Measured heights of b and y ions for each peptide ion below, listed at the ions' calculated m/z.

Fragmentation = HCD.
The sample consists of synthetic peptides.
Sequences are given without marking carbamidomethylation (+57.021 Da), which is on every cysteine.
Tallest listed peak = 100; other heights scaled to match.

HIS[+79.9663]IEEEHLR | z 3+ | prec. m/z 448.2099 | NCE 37
175.12: 67 "y1", 213.13: 41 "y3^2+", 251.15: 100 "b2", 277.66: 3 "y4^2+", 288.20: 74 "y2", 342.18: 1 "y5^2+", 406.70: 3 "y6^2+", 418.15: 7 "b3", 425.26: 72 "y3", 463.24: 3 "y7^2+",
531.23: 2 "b4", 554.30: 42 "y4", 660.28: 6 "b5", 683.35: 38 "y5", 789.32: 2 "b6", 812.39: 26 "y6", 925.47: 3 "y7"

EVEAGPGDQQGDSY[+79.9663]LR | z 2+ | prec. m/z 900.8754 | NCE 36
175.12: 28 "y1", 229.12: 31 "b2", 288.20: 14 "y2", 358.16: 13 "b3", 531.23: 10 "y3", 618.26: 87 "y4", 658.27: 57 "y11^2+", 686.78: 23 "y12^2+", 733.29: 18 "y5", 790.31: 100 "y6",
918.37: 3 "y7", 1046.43: 5 "y8", 1161.46: 18 "y9", 1218.48: 33 "y10", 1315.53: 35 "y11", 1372.55: 19 "y12", 1443.59: 8 "y13"

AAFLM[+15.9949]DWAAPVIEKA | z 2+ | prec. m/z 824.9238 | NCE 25
143.08: 3 "b2", 218.15: 23 "y2", 290.15: 47 "b3", 347.19: 31 "y3", 403.23: 17 "b4", 460.28: 29 "y4", 550.27: 15 "b5", 559.34: 3 "y5", 623.81: 11 "y11^2+", 656.40: 100 "y6",
665.30: 15 "b6", 680.35: 26 "y12^2+", 727.43: 54 "y7", 753.89: 26 "y13^2+", 789.41: 4 "y14^2+", 798.47: 48 "y8", 851.38: 22 "b7", 922.41: 27 "b8", 984.55: 25 "y9", 993.45: 39 "b9",
1090.50: 2 "b10", 1099.58: 45 "y10", 1189.57: 8 "b11", 1246.61: 44 "y11", 1302.66: 6 "b12", 1359.70: 9 "y12", 1431.70: 3 "b13", 1506.77: 2 "y13"

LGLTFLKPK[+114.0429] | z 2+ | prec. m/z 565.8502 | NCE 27
171.11: 15 "b2", 261.16: 6 "y1", 284.20: 24 "b3", 358.21: 100 "y2", 373.73: 5 "y5^2+", 385.24: 22 "b4", 424.26: 11 "y6^2+", 480.80: 9 "y7^2+", 486.30: 56 "y3", 532.31: 17 "b5",
599.39: 71 "y4", 645.40: 8 "b6", 746.46: 88 "y5", 773.49: 4 "b7", 847.50: 89 "y6", 870.54: 1 "b8", 960.59: 6 "y7", 1017.61: 19 "y8"

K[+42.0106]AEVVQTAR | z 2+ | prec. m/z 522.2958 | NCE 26
175.12: 5 "y1", 242.15: 52 "b2", 246.16: 2 "y2", 347.20: 12 "y3", 371.19: 28 "b3", 470.26: 15 "b4", 475.26: 26 "y4", 569.33: 3 "b5", 574.33: 47 "y5", 673.40: 39 "y6",
802.44: 100 "y7", 873.48: 32 "y8"

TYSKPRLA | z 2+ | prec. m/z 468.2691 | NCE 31
265.12: 10 "b2", 292.70: 3 "y5^2+", 336.21: 4 "y6^2+", 367.20: 25 "b6^2+", 417.75: 11 "y7^2+", 423.75: 6 "b7^2+", 456.29: 47 "y4", 584.39: 12 "y5", 671.42: 100 "y6", 733.40: 2 "b6",
834.48: 4 "y7"

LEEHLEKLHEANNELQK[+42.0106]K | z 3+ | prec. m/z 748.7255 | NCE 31
147.11: 41 "y1", 243.13: 66 "b2", 317.22: 100 "y2", 445.28: 24 "y3", 509.24: 59 "b4", 558.36: 25 "y4", 565.30: 66 "b9^2+", 622.32: 24 "b5", 626.82: 24 "y10^2+", 629.82: 43 "b10^2+",
665.34: 22 "b11^2+", 687.40: 13 "y5", 747.41: 46 "y12^2+", 811.93: 54 "y13^2+", 843.91: 51 "b14^2+", 868.47: 23 "y14^2+", 900.45: 42 "b15^2+", 915.49: 44 "y7", 937.00: 41 "y15^2+", 964.48: 25 "b16^2+",
986.53: 71 "y8", 992.54: 38 "b8", 1001.52: 41 "y16^2+", 1115.57: 80 "y9", 1252.63: 18 "y10"

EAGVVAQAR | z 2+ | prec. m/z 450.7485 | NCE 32
175.12: 15 "y1", 201.09: 6 "b2", 246.16: 6 "y2", 258.11: 11 "b3", 272.66: 1 "y5^2+", 357.18: 5 "b4", 374.21: 13 "y3", 445.25: 69 "y4", 544.32: 100 "y5", 643.39: 7 "y6",
700.41: 36 "y7", 771.45: 5 "y8"

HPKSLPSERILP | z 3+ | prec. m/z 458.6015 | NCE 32
116.07: 100 "y1", 225.63: 2 "b4^2+", 229.15: 7 "y2", 235.12: 50 "b2", 282.17: 9 "b5^2+", 330.70: 4 "b6^2+", 363.21: 3 "b3", 406.24: 22 "y7^2+", 450.25: 4 "b4", 498.34: 5 "y4",
516.78: 30 "b9^2+", 563.33: 13 "b5", 570.34: 2 "y10^2+", 573.32: 21 "b10^2+", 618.87: 5 "y11^2+", 627.38: 15 "y5", 629.87: 17 "b11^2+", 714.41: 49 "y6", 811.47: 52 "y7", 924.55: 2 "y8",
1011.58: 8 "y9"

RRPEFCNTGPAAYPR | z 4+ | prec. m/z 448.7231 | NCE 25
175.12: 3 "y1", 272.17: 11 "y2", 289.16: 3 "y5^2+", 320.82: 1 "b7^3+", 337.68: 35 "y6^2+", 343.69: 1 "b5^2+", 354.50: 8 "b8^3+", 366.20: 2 "y7^2+", 373.51: 2 "b9^3+", 423.71: 5 "b6^2+",
435.24: 12 "y3", 480.73: 20 "b7^2+", 506.27: 34 "y4", 531.25: 7 "b8^2+", 559.76: 100 "b9^2+", 577.31: 32 "y5", 643.81: 14 "b11^2+", 674.36: 28 "y6", 679.33: 6 "b12^2+", 731.38: 5 "y7"

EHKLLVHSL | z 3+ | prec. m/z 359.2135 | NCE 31
110.07: 100 "H immonium", 132.10: 27 "y1", 219.13: 14 "y2", 267.11: 15 "b2", 356.19: 18 "y3", 395.20: 4 "b3", 455.26: 11 "y4", 508.29: 4 "b4", 568.35: 5 "y5"

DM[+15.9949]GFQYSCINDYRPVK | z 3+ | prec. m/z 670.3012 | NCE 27
147.11: 4 "y1", 263.07: 27 "b2", 320.09: 15 "b3", 331.70: 5 "y5^2+", 343.23: 6 "y3", 446.24: 3 "y7^2+", 467.16: 5 "b4", 499.34: 3 "y4", 502.78: 2 "y8^2+", 582.80: 5 "y9^2+",
595.22: 3 "b5", 626.31: 21 "y10^2+", 662.40: 12 "y5", 707.84: 40 "y11^2+", 758.28: 2 "b6", 771.87: 35 "y12^2+", 777.43: 5 "y6", 845.41: 17 "y13^2+", 873.92: 100 "y14^2+", 891.47: 13 "y7",
1004.55: 4 "y8", 1164.58: 3 "y9", 1251.61: 5 "y10", 1414.68: 3 "y11"